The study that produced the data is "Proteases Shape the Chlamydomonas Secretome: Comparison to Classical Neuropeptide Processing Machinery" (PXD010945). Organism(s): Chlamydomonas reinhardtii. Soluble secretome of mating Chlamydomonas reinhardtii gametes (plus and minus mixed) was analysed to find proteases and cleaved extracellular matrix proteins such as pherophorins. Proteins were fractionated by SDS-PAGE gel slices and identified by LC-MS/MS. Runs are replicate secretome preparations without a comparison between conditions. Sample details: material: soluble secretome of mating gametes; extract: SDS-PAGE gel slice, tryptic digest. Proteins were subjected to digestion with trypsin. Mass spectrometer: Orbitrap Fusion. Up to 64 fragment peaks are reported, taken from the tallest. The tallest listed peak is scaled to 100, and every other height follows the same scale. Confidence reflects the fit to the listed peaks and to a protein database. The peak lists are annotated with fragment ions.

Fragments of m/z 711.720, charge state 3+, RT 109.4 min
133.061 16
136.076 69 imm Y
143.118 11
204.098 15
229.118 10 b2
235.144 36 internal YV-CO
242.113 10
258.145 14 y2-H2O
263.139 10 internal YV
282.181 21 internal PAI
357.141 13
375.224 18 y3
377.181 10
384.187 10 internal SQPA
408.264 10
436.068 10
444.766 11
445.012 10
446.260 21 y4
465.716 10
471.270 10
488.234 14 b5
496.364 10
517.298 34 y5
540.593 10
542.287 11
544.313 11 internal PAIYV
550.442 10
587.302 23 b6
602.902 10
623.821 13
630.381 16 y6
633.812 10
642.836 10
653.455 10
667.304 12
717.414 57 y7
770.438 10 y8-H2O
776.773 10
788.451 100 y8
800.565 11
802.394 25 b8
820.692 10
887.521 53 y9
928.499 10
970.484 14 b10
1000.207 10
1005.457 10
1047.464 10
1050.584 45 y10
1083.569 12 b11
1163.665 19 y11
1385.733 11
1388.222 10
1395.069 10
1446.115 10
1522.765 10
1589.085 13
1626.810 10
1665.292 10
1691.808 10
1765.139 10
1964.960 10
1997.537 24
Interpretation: LDSTAVSQPAIYVASLAAVEK
Estimated confidence: 0.99
Theoretical neutral mass: 2132.1365 Da
Explained intensity: 59%
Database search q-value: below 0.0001
Species: Chlamydomonas reinhardtii